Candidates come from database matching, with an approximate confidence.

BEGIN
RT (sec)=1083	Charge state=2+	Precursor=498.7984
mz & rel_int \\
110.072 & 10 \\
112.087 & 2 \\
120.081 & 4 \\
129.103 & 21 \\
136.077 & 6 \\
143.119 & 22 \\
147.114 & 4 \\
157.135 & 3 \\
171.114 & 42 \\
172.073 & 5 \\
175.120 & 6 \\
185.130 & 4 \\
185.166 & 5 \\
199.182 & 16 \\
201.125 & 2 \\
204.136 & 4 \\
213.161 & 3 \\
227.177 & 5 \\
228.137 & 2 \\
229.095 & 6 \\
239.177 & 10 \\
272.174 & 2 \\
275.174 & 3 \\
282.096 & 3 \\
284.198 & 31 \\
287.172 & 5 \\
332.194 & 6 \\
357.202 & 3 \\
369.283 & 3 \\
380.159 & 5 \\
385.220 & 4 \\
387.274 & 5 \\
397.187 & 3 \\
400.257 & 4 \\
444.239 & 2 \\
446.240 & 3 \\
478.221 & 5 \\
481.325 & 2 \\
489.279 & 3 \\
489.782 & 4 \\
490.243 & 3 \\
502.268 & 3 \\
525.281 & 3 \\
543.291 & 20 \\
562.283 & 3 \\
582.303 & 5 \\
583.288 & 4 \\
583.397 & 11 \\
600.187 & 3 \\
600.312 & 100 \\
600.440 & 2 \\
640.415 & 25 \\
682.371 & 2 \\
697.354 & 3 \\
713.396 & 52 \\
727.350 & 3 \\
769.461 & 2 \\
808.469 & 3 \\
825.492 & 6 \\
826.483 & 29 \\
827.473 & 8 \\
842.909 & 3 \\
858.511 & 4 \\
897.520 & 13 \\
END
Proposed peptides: {"VALLGPNGAGK": "likely", "VAILGPNGAGK": "long shot"}
I/L variants: identical fragment masses.
Annotation (best match):
147.114  y1
204.136  y2
275.174  y3
332.194  y4
446.240  y5
543.291  y6
600.312  y7
713.396  y8
357.202  y8^2
826.483  y9
897.520  y10
171.114  b2
284.198  b3
129.103  y1-H2O
583.288  y7-NH3
143.119  a2
157.135  int AL-CO
172.073  int NG
185.130  int AL
199.182  int LL-CO
227.177  int LL
397.187  int PNGAG

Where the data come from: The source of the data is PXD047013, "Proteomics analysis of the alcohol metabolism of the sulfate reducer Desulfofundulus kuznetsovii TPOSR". The origin of the sample is Desulfofundulus sp. TPOSR. Recorded for this sample: strain: TPOSR (DSM 110707); genome: GCF_011393055.1; material: cells; treatment: lactate (20 mM) as electron donor; time: mid-exponential phase. The peptides result from digestion with trypsin. Instrument = Orbitrap Exploris 480; fragmentation = HCD.